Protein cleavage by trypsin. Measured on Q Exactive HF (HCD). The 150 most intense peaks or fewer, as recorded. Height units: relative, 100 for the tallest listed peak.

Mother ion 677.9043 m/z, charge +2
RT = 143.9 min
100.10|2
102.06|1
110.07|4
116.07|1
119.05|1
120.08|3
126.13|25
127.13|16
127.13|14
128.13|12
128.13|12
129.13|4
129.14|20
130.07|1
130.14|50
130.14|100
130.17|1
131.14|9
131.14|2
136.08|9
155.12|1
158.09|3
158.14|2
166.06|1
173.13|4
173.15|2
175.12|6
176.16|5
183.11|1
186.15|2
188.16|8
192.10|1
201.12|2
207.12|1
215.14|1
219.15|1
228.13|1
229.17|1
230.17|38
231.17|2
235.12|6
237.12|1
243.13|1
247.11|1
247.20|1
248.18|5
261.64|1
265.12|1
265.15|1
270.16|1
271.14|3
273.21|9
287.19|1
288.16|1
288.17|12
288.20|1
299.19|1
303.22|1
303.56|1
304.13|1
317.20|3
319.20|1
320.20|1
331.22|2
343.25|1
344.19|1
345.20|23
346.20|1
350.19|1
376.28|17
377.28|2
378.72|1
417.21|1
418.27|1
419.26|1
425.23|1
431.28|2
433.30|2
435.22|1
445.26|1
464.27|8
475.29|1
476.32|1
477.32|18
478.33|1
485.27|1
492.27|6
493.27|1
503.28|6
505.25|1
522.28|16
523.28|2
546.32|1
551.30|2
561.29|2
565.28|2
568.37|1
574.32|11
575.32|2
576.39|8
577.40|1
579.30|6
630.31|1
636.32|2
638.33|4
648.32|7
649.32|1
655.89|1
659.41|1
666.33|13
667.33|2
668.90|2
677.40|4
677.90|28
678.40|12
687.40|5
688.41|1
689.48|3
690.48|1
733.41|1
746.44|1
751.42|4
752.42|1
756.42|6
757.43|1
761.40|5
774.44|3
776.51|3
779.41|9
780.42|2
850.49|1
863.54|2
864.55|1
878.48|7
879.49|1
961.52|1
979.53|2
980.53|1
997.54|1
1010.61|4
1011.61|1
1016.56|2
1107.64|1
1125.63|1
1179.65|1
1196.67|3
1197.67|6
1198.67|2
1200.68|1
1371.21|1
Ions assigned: y1 (376.28), y2 (477.32), y3 (576.39), y4 (689.48), y5 (776.51), y6 (863.54), y7 (1010.61), b1 (345.20), b2 (492.27), b3 (579.30), b4 (666.33), b5 (779.41), b6 (878.48), b7 (979.53), b3-H2O (561.29), b4-H2O (648.32), b5-H2O (761.40), b7-H2O (961.52), a1 (317.20), a2 (464.27), a3 (551.30), a4 (638.33), a5 (751.42), a6 (850.49), precursor-H2O(2+) (668.90), precursor(2+) (677.90), SL-CO internal (173.13), SL-H2O internal (183.11), SL internal (201.12), SSL internal (288.16), FSSL internal (435.22), imm F (120.08), cleaved tag (230.17), reporter (126.13), reporter (127.13), reporter (127.13), reporter (128.13), reporter (128.13), reporter (129.13), reporter (129.14), reporter (130.14), reporter (130.14), reporter (131.14), reporter (131.14), cleaved tag M+1 (231.17), b1 M+1 (346.20), y1 M+1 (377.28), y2 M+1 (478.33), b2 M+1 (493.27), y3 M+1 (577.40), b4-H2O M+1 (649.32), b4 M+1 (667.33), precursor(2+) M+1 (678.40), y4 M+1 (690.48), a5 M+1 (752.42), b5 M+1 (780.42), y6 M+1 (864.55), b6 M+1 (879.49), b7 M+1 (980.53), y7 M+1 (1011.61)
Match: [TMT6plex]-DFSSLVTK[TMT6plex]
Confidence in the match: 99%
Modifications: a TMT 6/10/11-plex tag on the N-terminus and a TMT 6/10/11-plex tag on K8
Elemental formula: C56[13C]8H105N11[15N]2O18
Theoretical neutral mass: 1353.7910 Da
Precursor error: +2.3 ppm
Matched intensity: 73%
Backbone bonds with an ion: 7 of 7
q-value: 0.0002
Order not fixed by the main ion series: none